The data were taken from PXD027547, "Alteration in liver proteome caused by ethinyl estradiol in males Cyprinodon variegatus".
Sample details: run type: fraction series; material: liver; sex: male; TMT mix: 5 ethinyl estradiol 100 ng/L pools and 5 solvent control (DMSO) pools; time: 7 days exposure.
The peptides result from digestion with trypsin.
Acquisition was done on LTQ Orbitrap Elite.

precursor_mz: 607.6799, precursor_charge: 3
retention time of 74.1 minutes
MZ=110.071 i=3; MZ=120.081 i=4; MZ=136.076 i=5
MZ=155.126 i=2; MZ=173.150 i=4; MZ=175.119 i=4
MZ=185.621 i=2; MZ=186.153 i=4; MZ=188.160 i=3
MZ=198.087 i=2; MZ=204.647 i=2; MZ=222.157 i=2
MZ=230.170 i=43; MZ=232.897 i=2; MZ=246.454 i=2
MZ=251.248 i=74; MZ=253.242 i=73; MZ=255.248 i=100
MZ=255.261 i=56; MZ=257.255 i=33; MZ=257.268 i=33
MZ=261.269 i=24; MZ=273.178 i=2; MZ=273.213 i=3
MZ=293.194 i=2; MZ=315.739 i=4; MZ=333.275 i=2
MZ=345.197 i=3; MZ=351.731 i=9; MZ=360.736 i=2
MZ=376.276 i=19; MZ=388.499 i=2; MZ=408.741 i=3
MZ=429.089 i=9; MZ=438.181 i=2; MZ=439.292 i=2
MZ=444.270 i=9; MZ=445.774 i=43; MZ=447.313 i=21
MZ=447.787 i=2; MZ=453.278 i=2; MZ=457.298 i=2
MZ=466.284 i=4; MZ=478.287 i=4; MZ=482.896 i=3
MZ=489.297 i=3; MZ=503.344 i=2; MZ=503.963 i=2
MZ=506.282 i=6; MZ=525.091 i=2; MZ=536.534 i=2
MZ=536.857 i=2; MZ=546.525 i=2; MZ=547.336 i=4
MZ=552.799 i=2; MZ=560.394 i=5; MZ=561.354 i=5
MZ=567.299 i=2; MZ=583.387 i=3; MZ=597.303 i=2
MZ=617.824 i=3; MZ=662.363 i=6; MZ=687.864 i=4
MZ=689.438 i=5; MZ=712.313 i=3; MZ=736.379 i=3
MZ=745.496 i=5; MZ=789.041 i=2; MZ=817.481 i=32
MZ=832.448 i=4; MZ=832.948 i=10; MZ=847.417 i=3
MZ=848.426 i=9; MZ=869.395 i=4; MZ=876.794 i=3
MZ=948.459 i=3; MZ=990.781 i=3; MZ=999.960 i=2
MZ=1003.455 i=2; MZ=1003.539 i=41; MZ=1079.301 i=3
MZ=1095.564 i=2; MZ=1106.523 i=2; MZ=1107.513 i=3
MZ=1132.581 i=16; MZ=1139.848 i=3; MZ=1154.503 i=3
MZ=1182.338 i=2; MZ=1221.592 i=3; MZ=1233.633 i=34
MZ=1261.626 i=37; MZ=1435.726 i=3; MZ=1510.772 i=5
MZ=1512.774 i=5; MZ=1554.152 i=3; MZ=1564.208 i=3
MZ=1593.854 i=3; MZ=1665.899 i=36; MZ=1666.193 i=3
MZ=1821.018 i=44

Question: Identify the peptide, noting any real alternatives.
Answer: [+229.1629]-K[+229.1629]DDADEEIAK[+229.1629] (98%)

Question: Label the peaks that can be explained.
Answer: 230.170 cleaved tag | 351.731 b(2)++ | 376.276 y(1) | 447.313 y(2) | 560.394 y(3) | 687.864 b(8)++ | 689.438 y(4) | 817.481 b(3) | 1003.539 b(5) | 1132.581 b(6) | 1233.633 a(7) | 1261.626 b(7) | 1821.018 precursor

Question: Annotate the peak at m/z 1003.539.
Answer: m/z 1003.539 is labelled b(5), which refers to the first 5 residues (KDDAD), charge 1+.